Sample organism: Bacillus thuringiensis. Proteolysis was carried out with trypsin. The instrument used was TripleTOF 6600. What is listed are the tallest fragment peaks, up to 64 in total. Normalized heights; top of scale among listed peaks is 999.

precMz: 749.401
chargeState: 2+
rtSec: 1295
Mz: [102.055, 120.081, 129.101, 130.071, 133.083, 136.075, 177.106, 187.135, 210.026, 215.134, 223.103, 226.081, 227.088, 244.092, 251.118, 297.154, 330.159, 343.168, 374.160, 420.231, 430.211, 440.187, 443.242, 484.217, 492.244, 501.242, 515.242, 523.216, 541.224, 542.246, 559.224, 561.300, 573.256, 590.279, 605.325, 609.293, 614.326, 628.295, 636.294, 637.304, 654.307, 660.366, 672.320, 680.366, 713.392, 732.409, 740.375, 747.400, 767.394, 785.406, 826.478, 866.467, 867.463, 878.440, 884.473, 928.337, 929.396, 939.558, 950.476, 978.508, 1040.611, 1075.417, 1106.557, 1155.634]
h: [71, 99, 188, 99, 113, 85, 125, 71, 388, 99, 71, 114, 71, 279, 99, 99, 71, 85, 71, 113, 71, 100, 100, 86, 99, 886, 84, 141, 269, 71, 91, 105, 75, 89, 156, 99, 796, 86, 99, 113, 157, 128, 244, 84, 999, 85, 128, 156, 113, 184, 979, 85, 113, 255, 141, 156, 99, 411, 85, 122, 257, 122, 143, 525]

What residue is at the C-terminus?
That is arginine (R).

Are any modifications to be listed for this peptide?
Modifications to report: none.

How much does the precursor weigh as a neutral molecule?
The calculation (m/z − 1.00728) × 2 returns 1496.787 Da.

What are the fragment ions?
{"501.242": "y(4)+", "614.326": "y(5)+ +I", "713.392": "y(6)+ +V", "826.478": "y(7)+ +I", "939.558": "y(8)+ +L", "1040.611": "y(9)+ +T", "1155.634": "y(10)+ +D", "244.092": "b(2)+ +EN", "672.320": "b(6)+", "785.406": "b(7)+ +I", "884.473": "b(8)+ +V", "484.217": "y(4)-NH3+", "226.081": "b(2)-H2O+", "541.224": "b(5)-H2O+", "654.307": "b(6)-H2O+", "767.394": "b(7)-H2O+", "866.467": "b(8)-H2O+", "102.055": "a(1)+"}

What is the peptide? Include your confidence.
1) ENVDTLIVIPNDR (99%)

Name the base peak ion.
The signal at m/z 713.392 is annotated y(6)+: the last 6 residues (VIPNDR), charge 1+.

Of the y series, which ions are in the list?
y4, y5, y6, y7, y8, y9 and y10.